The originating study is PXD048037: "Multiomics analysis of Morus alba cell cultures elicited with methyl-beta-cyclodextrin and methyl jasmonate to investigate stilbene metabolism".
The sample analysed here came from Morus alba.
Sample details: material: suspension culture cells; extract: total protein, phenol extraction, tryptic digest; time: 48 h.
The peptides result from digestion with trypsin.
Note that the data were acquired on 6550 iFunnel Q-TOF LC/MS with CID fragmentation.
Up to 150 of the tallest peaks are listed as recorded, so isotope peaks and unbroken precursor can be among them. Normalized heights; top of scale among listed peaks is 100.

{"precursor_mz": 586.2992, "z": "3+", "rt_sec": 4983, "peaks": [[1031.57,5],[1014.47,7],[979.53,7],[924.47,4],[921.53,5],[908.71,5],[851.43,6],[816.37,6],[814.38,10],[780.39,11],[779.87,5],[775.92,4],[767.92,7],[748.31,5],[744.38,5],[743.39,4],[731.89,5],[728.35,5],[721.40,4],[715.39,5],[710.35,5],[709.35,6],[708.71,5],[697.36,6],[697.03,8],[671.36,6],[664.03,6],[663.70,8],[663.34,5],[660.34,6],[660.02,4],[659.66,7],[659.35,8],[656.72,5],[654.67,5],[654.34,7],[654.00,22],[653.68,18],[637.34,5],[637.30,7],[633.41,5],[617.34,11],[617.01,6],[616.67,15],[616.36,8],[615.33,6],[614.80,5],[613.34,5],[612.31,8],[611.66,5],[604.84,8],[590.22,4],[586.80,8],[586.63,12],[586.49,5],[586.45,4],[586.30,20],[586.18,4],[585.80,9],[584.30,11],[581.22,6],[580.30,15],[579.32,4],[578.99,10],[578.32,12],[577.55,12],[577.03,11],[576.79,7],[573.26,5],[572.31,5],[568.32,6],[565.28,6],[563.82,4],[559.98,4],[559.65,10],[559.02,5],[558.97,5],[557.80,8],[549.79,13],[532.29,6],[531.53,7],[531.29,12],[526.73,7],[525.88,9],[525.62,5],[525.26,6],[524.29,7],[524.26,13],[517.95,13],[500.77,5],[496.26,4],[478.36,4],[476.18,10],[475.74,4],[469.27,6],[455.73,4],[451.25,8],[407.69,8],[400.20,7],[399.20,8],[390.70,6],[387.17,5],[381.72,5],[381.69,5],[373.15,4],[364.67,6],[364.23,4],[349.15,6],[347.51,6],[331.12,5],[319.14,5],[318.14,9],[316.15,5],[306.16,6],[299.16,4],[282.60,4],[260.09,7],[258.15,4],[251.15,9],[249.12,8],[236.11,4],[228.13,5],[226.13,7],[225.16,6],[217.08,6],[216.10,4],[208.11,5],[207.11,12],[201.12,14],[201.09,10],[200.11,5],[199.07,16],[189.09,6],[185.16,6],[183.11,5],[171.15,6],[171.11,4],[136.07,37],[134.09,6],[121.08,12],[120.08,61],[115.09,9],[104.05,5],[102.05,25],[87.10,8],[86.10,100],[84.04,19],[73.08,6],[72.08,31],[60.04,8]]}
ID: ISIGSDAVYAAEEYLR
Match confidence: highly likely
Chemical formula: C78H121N19O27 | Theoretical neutral mass: 1755.8679 Da | Explained intensity: 28% | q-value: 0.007 | Protein match: Imidazole glycerol phosphate synthase hisHF (L484_008077, W9R2X5) | Location: 512-527 | Stretches of unproven order: I1-S2, I3-V8, Y14-R16
Marked peaks:
60.04  S immonium
72.08  V immonium
73.08  V immonium isotope
84.04  E-H2O immonium
86.10  L/I immonium
102.05  E immonium
136.07  Y immonium
183.11  b2-H2O
201.12  b2
226.13  y3++
260.09  internal-GSD
331.12  internal-GSDA
381.69  y6-H2O++
390.70  y6++
580.30  y4
586.30  precursor+++
586.63  precursor+++ isotope
709.35  y5
743.39  b8
780.39  y6
851.43  y7
1014.47  y8